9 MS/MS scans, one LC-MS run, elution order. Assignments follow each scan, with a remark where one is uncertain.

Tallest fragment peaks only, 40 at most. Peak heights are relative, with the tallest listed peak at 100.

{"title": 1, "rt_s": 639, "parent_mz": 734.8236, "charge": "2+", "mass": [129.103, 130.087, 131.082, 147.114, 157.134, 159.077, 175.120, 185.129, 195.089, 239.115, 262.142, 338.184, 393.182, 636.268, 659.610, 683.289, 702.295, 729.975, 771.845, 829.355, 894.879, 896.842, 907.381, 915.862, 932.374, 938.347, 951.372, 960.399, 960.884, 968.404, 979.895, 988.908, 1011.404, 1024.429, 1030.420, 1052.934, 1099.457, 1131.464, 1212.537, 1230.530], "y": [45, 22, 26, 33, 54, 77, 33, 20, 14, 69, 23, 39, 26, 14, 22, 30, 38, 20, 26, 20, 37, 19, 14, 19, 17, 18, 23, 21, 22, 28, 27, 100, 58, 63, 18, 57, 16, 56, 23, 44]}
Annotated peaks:
mz,ion
175.120,y1
239.115,b2
338.184,b3
951.372,y8-17
968.404,y8
1131.464,y9
1230.530,y10
Candidate sequences:
- THVYGEYDEAER	strong
Mods: none; Calculated mass: 1467.6266 Da; Intensity explained: 22%; Bonds covered: 4 of 11; Stretches of unproven order: T1-H2, G5-E11

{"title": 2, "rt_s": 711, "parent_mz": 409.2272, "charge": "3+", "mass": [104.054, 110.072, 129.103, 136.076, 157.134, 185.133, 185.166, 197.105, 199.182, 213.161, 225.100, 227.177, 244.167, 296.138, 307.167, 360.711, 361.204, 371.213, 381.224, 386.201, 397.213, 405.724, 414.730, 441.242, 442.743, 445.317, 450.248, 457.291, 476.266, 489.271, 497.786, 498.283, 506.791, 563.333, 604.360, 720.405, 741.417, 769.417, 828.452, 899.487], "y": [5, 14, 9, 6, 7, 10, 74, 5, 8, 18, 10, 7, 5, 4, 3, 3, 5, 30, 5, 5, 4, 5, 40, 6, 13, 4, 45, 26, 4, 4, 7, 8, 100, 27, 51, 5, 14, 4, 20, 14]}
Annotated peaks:
mz,ion
104.054,imm(M)
129.103,y1-18
136.076,imm(Y)
360.711,y7(2+)
445.317,y4
720.405,y7
Candidate sequences:
- QTYISGMAVKK	weak
Likely also present: VILASHFGRPK/3 at m/z 408.91, with b2 213.161, y2 244.167, y4 457.291, y5 604.360, y6 741.417, y7 828.452, y8 899.487

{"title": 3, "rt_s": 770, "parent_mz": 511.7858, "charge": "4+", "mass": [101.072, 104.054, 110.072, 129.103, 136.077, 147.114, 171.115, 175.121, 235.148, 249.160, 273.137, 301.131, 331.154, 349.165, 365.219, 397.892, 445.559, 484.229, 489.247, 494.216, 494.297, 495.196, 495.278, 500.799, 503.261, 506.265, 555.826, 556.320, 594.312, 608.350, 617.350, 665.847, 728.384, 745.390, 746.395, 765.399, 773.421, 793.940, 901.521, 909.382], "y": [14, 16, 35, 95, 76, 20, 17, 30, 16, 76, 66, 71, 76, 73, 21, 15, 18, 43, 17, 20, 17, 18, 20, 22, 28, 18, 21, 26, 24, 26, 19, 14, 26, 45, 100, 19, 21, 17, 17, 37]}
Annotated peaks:
mz,ion
101.072,imm(Q)
129.103,y1-18
147.114,y1
500.799,y9(2+)
555.826,y10-18(2+)
556.320,y10-17(2+)
608.350,y11(2+)
665.847,y12(2+)
773.421,y7
901.521,y8
Candidate sequences:
- KLGLSTNDSQVKQQEAGLK	strong
Mods: none; Calculated mass: 2043.0960 Da; Intensity explained: 20%; Bonds covered: 6 of 18; Stretches of unproven order: K1-N7, S9-Q10, Q13-L18

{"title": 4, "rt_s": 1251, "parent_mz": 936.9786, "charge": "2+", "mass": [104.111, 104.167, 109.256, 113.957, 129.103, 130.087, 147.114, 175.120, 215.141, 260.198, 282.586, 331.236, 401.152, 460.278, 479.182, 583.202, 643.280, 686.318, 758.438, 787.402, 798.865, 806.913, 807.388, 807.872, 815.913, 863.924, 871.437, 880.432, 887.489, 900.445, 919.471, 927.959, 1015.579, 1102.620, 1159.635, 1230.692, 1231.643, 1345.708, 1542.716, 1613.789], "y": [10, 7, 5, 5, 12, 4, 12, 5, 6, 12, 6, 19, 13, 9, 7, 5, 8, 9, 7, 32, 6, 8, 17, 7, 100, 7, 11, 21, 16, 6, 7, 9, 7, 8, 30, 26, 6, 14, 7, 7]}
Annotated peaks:
mz,ion
129.103,y1-18
130.087,y1-17
147.114,y1
215.141,a2
260.198,y2
331.236,y3
401.152,int(GPMD)
460.278,y4
643.280,b6
758.438,y7
787.402,y15(2+)
798.865,b16-17(2+)
806.913,y16-18(2+)
807.388,b16(2+)
815.913,y16(2+)
863.924,b17(2+)
871.437,y17-18(2+)
880.432,y17(2+)
887.489,y8
1015.579,y9
1102.620,y10
1159.635,y11
1345.708,y13
1542.716,b15
1613.789,y16-17
Candidate sequences:
- IEGPMDAGSKEGQLEALK	very strong
Mods: none; Calculated mass: 1871.9299 Da; Intensity explained: 77%; Bonds covered: 14 of 17; Stretches of unproven order: P4-M5, G12-L14

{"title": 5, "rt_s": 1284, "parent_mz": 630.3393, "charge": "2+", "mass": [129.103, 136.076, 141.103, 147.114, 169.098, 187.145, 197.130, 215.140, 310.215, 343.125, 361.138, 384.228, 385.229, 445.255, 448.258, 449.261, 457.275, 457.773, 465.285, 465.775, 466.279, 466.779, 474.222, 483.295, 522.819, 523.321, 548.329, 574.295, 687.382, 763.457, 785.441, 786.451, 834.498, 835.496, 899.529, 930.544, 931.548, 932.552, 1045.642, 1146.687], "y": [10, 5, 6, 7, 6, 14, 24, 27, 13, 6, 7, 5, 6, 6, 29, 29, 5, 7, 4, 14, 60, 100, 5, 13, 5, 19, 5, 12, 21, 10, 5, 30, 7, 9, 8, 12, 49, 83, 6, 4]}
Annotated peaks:
mz,ion
343.125,b4-18
361.138,b4
445.255,y5
474.222,b5
574.295,y6
687.382,y7
786.451,y8
899.529,y9
Candidate sequences:
- SGSEIVLEAAGAR	strong
Mods: none; Calculated mass: 1258.6517 Da; Intensity explained: 14%; Bonds covered: 5 of 12; Stretches of unproven order: S1-E4, A9-R13

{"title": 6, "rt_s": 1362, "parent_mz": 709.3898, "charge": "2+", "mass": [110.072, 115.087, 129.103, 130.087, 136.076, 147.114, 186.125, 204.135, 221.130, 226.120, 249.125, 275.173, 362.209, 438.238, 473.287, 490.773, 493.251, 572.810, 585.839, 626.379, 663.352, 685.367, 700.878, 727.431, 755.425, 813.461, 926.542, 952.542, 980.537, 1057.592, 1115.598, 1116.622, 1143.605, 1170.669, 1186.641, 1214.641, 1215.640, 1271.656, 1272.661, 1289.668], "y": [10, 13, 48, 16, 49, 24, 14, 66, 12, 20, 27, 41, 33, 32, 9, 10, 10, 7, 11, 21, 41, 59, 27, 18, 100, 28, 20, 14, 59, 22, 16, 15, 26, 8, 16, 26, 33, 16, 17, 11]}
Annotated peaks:
mz,ion
129.103,y1-18
130.087,y1-17
136.076,imm(Y)
147.114,y1
186.125,y2-18
204.135,y2
226.120,int(PQ)
275.173,y3
438.238,y4
490.773,b8(2+)
626.379,b5
663.352,y6
700.878,precursor-17(2+)
727.431,a6
755.425,b6
952.542,a8
980.537,b8
1143.605,b9
1186.641,a10
1214.641,b10
1215.640,b10+i
1271.656,b11
1272.661,b11+i
Candidate sequences:
- RLLGWEPQYAGK	very strong
Mods: none; Calculated mass: 1416.7514 Da; Intensity explained: 70%; Bonds covered: 6 of 11; Stretches of unproven order: R1-W5, P7-Q8
Likely also present: TFIMLKPDAVQR/2 at m/z 709.90, with b2 249.125, b3 362.209, y4 473.287, b4 493.251, y6 685.367, y7 813.461, y8 926.542, y9 1057.592, b10 1116.622, y10 1170.669

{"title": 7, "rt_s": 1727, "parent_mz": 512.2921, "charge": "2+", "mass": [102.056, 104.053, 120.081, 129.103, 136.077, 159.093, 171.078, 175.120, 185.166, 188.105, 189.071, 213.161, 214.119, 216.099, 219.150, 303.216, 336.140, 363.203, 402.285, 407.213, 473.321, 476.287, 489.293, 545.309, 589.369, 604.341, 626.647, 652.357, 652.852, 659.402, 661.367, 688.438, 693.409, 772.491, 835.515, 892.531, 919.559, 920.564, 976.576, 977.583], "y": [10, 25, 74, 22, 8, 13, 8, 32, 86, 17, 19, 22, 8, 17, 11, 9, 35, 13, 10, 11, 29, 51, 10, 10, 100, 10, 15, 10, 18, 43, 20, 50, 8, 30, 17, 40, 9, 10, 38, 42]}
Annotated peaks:
mz,ion
104.053,imm(M)
120.081,imm(F)
175.120,y1
189.071,b2
336.140,b3
363.203,y3
476.287,y4
589.369,y5
661.367,b6
688.438,y6
835.515,y7
892.531,y8
Candidate sequences:
- MGFVIITSR	very strong
Mods: none; Calculated mass: 1022.5583 Da; Intensity explained: 47%; Bonds covered: 7 of 8; Stretches of unproven order: T7-S8
Likely also present: IVNTEGFLWAVKR/3 at m/z 511.63, with b2 213.161, y2 303.216, y3 402.285, y4 473.321, y5 659.402, y6 772.491, y7 919.559, y8 976.576

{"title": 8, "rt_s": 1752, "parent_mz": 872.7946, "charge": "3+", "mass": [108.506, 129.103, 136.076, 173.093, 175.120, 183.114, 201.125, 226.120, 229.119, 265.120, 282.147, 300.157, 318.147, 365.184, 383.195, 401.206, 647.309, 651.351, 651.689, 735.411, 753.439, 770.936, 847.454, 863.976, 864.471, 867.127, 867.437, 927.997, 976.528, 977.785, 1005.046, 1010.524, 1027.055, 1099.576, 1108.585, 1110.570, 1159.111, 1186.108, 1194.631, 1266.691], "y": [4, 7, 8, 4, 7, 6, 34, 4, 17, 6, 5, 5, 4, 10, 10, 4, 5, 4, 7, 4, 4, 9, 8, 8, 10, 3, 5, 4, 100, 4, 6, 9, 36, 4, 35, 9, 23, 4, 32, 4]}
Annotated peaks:
mz,ion
136.076,imm(Y)
173.093,int(AT)
175.120,y1
201.125,a2
226.120,int(PQ)
229.119,b2
265.120,int(TY)
282.147,b3-18
300.157,b3
383.195,b4-18
401.206,b4
647.309,b6-18
735.411,y13(2+)
753.439,y7-17
770.936,y14(2+)
863.976,y15(2+)
864.471,y15(2+)+i
867.127,precursor-17(3+)
927.997,y16(2+)
976.528,y17(2+)
1027.055,y18(2+)
1099.576,y19-18(2+)
1108.585,y19(2+)
1159.111,y20(2+)
1186.108,y21-17(2+)
1194.631,y21(2+)
Candidate sequences:
- EVATYTPQWAEVQTEIPAGTIRR	strong
Mods: none; Calculated mass: 2615.3344 Da; Intensity explained: 81%; Bonds covered: 10 of 22; Stretches of unproven order: E1-V2, E11-R22

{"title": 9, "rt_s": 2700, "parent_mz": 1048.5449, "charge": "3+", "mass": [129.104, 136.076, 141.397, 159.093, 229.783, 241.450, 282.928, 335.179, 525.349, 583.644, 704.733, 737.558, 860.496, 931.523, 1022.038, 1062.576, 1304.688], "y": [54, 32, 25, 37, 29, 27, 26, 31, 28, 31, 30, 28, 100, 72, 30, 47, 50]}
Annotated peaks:
mz,ion
129.104,y1-18
136.076,imm(Y)
335.179,y3
860.496,y8
931.523,y9
1062.576,y10
1304.688,y13
Candidate sequences:
- GEKLTSIFVNNAIYGMTGGQMAPTTLLGMK	weak

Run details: The sample material stems from Acididesulfobacillus acetoxydans. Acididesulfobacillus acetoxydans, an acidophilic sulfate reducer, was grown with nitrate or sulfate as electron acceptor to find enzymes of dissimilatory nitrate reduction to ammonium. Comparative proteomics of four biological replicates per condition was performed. Conditions of this sample: strain: DSM 29876; material: cells; medium: anoxic basal medium with glycerol and yeast extract; time: mid-exponential phase; treatment: nitrate as electron acceptor (20 mM nitrate). Cleaved with trypsin. Instrument and fragmentation method: Orbitrap Exploris 480, HCD.